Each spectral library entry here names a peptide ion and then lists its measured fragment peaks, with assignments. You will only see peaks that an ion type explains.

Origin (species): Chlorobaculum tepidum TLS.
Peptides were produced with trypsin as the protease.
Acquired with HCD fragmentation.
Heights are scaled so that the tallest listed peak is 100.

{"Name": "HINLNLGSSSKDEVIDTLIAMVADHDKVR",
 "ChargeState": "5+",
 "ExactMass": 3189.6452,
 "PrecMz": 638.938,
 "msms": [[185.128, 13, "internal-IA"], [203.085, 15, "internal-AM"], [217.082, 13, "internal-DT"], [223.155, 32, "a2"], [251.150, 35, "b2"], [312.155, 24, "internal-IDT-18"], [327.688, 15, "y5(2+)"], [330.166, 13, "internal-IDT"], [347.183, 13, "b3-18"], [365.193, 18, "b3"], [402.283, 27, "y3"], [420.720, 26, "y7(2+)"], [470.254, 37, "y8(2+)"], [478.277, 28, "b4"], [517.310, 16, "y4"], [535.774, 56, "y9(2+)"], [571.293, 100, "y10(2+)"], [592.320, 67, "b5"], [627.835, 72, "y11(2+)"], [633.826, 14, "b12(2+)"], [654.368, 64, "y5"], [698.346, 41, "b13(2+)"], [705.404, 30, "b6"], [734.899, 14, "y13(2+)"], [747.881, 40, "b14(2+)"], [769.395, 36, "y6"], [792.413, 24, "y14(2+)"], [840.432, 90, "y7"], [849.456, 14, "b8"], [861.936, 25, "b16(2+)"], [903.451, 23, "b17-18(2+)"], [939.500, 55, "y8"], [1023.522, 12, "b10"], [1070.540, 35, "y9"], [1141.577, 47, "y10"], [1254.663, 13, "y11"]]}
Estimated probability: 99%

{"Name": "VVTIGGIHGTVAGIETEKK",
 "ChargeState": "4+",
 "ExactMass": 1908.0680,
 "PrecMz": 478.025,
 "msms": [[199.144, 63, "b2"], [275.208, 41, "y2"], [365.194, 40, "internal-GGIH"], [505.299, 49, "y4"], [634.343, 61, "y5"], [748.910, 100, "y15(2+)"], [804.449, 42, "y7"], [805.452, 42, "y16(2+)"], [875.486, 41, "y8"], [1132.626, 69, "y11"]]}
Estimated probability: 99%